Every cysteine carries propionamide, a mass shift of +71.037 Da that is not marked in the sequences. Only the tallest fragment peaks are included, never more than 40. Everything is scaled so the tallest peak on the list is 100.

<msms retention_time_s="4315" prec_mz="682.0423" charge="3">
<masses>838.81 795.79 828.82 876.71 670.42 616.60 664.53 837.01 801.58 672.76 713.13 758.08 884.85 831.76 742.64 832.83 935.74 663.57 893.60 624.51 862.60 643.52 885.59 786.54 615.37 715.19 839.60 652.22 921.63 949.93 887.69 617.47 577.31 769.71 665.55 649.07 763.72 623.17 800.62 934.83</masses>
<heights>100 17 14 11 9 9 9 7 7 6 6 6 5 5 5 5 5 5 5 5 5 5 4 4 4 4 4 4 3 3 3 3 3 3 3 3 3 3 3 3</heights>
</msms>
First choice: LAVVAENNFTGQLANLITR, 0.90
Modified residues: none
Error: -3.0 ppm
Explained intensity: 16%
Backbone bonds with an ion: 4 of 18
Neutral mass: 2043.105 Da
Order not shown by the fragments: L1-A5, E6-Q12, L13-A14, N15-L16, I17-R19
Fragment assignments:
  616.60 y5
  800.62 y7
  795.79 y14^2+
  828.82 b16^2+
  670.42 y6-17 or b13-18^2+

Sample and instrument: Sample conditions: run type: fraction series; organism: Methanosaeta and Candidatus Velamenicoccus archaeovorus (enrichment culture); material: cells; medium: methanogenic medium with limonene as carbon source; extract: 10 000 S pellet (10kS cells); fraction: gel slice 02. Peptides were generated by digestion with trypsin. The instrument was LTQ Orbitrap Velos, and the fragmentation method was CID. The fragment scans are low resolution (about ±0.5 m/z).